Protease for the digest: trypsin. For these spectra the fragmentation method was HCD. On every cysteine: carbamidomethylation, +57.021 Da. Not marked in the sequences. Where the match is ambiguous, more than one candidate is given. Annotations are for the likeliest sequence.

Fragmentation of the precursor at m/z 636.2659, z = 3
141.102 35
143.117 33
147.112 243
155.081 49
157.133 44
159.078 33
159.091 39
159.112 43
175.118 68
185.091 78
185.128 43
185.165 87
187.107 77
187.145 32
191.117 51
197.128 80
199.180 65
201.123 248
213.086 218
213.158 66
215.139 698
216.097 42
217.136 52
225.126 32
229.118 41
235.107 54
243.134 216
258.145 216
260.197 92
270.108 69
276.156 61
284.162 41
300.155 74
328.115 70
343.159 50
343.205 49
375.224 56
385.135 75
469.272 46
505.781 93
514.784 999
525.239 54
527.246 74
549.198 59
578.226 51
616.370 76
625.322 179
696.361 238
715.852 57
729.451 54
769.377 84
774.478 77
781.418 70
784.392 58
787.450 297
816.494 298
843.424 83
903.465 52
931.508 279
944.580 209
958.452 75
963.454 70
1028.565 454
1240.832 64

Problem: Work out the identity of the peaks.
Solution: 147.112: y1, 276.156: y2, 375.224: y3, 625.322: y5, 696.361: y6, 843.424: y7, 958.452: y8, 549.198: b5, 258.145: y2-H2O

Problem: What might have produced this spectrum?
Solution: M[Oxidation]SEQGMGPDDFASYVEK
Reliability: 85%
Not ruled out: MSEQGM[Oxidation]GPDDFASYVEK (confidence 10%)